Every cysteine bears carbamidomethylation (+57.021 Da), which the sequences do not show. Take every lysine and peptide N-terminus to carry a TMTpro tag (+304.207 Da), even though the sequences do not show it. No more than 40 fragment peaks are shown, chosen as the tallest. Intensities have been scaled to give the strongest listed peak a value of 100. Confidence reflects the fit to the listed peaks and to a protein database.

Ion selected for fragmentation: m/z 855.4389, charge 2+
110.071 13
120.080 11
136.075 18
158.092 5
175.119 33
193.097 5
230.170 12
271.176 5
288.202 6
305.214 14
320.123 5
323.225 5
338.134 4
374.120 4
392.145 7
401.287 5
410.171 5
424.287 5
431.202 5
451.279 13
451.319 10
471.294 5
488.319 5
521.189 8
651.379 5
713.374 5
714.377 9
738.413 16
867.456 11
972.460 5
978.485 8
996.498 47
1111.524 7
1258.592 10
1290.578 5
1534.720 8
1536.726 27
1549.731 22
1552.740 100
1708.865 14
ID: FFDEESYSLLR, 99%
PTMs: only the fixed ones; Chemical formula: C73[13C]7H117N15[15N]2O24; Calculated mass: 1708.8633 Da; Error: -0.0 ppm; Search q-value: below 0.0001; Precursor neutral mass: 1708.863 Da
Ions assigned:
175.119	y(1)
288.202	y(2)
401.287	y(3)
488.319	y(4)
651.379	y(5)
738.413	y(6)
867.456	y(7)
996.498	y(8)
1111.524	y(9)
1258.592	y(10)
714.377	b(3)
972.460	b(5)
158.092	y(1)-NH3
271.176	y(2)-NH3
471.294	y(4)-NH3
978.485	y(8)-H2O
424.287	a(1)
320.123	SYS-H2O internal
338.134	SYS internal
374.120	DEE internal
392.145	FDE internal
521.189	FDEE internal
120.080	imm(F)
136.075	imm(Y)
305.214	cleaved tag

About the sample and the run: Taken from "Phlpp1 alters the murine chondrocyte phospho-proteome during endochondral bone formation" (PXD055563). Source species: Mus musculus. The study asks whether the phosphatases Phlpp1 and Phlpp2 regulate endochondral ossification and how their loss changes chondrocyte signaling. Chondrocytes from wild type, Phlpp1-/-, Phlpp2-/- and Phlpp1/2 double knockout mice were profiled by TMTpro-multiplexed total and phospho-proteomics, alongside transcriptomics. Digestion was done with trypsin. The instrument used was Orbitrap Fusion Lumos.